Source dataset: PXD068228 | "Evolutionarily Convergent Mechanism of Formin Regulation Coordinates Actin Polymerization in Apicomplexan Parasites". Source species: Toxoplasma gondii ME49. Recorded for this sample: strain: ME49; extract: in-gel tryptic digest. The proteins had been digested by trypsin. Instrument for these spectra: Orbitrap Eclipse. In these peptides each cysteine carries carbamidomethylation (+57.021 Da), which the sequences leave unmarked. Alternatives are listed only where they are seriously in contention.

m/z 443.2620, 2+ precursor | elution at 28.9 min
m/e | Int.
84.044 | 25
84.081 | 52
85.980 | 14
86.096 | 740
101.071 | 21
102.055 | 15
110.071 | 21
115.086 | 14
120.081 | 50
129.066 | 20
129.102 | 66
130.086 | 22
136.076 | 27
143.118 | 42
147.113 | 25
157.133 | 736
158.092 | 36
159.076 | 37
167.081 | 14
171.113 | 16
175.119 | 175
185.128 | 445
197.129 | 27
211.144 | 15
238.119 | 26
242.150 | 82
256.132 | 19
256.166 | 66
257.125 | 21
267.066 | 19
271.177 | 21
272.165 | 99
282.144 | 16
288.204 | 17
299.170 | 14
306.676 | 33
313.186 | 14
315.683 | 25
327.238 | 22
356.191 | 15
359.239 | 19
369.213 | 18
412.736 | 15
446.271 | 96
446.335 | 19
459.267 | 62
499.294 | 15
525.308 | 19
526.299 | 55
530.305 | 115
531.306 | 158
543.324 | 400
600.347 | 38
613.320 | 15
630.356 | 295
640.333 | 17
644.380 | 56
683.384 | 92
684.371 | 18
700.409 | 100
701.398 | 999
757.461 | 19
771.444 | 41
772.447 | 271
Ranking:
1. ALASPSALR: 99%
Calculated monoisotopic mass: 884.5080 Da | Share of listed intensity explained: 73% | Bond coverage: 7 of 8 | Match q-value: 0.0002 | Order not fixed by the main ion series: A1-L2
Matched peaks: 86.10 imm L/I, 157.13 a2+, 158.09 y1-NH3+, 159.08 int(AS), 175.12 y1+, 185.13 b2+, 256.17 b3+, 271.18 y2-NH3+, 272.17 y5++, 288.20 y2+, 306.68 y6-H2O++, 315.68 y6++, 359.24 y3+, 369.21 int(LASP), 446.27 y4+, 525.31 y5-H2O+, 526.30 y5-NH3+, 543.32 y5+, 630.36 y6+, 683.38 y7-H2O+, 684.37 y7-NH3+, 701.40 y7+